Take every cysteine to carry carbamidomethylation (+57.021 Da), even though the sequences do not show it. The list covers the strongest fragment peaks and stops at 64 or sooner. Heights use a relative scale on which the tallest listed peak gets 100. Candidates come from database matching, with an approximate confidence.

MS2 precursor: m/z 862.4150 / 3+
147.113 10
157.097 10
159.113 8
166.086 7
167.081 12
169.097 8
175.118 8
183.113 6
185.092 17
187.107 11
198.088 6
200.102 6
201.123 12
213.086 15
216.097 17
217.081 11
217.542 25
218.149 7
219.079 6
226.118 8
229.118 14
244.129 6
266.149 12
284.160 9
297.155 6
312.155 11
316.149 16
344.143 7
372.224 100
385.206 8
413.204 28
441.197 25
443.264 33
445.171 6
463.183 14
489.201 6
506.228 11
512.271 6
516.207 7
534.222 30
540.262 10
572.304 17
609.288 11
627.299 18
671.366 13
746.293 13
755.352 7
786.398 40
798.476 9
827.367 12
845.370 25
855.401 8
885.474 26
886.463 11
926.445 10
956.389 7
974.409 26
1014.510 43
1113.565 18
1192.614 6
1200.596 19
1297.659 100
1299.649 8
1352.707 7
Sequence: TDVM[Oxidation]APDVEVSQPSVEVDVEAPGAK, 99%
Precursor error: +0.7 ppm
Backbone bonds with an ion: 19 of 24
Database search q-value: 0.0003
From protein: Protein AHNAK2 (AHNAK2, Q8IVF2)
Residues whose order the peaks leave open: T1-D2, P6-D7, V10-Q12, P22-G23
Fragment matches:
y1: 147.113
internal PS-CO: 157.097
internal VS-CO: 159.113
internal PS-H2O: 167.081
internal AP: 169.097
internal PS: 185.092
internal VS: 187.107
internal SQ-H2O: 198.088
y2-NH3: 201.123
internal PD: 213.086
internal SQ: 216.097
b2: 217.081
y2: 218.149
internal M[Oxidation]A: 219.079
internal QP: 226.118
internal VE: 229.118
internal PSV-H2O: 266.149
internal PSV: 284.160
internal APGA: 297.155
internal PDV: 312.155
b3: 316.149
internal DVE: 344.143
y4: 372.224
internal PSVE: 413.204
internal PDVE: 441.197
y5: 443.264
b4-H2O: 445.171
b4: 463.183
a5: 506.228
internal PSVEV: 512.271
b5-H2O: 516.207
b5: 534.222
internal PDVEV: 540.262
y6: 572.304
internal PDVEVS: 627.299
y7: 671.366
b7: 746.293
y8: 786.398
b8-H2O: 827.367
b8: 845.370
y9: 885.474
b9-H2O: 956.389
b9: 974.409
y10: 1014.510
y11: 1113.565
y12: 1200.596
y13: 1297.659

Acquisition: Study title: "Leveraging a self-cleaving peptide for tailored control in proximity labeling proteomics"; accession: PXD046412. The sample derives from Homo sapiens. The peptides result from digestion with trypsin. Analysis was carried out on Q Exactive HF. The peak lists were processed by MaxQuant, which moves fragments of known charge to their 1+ m/z.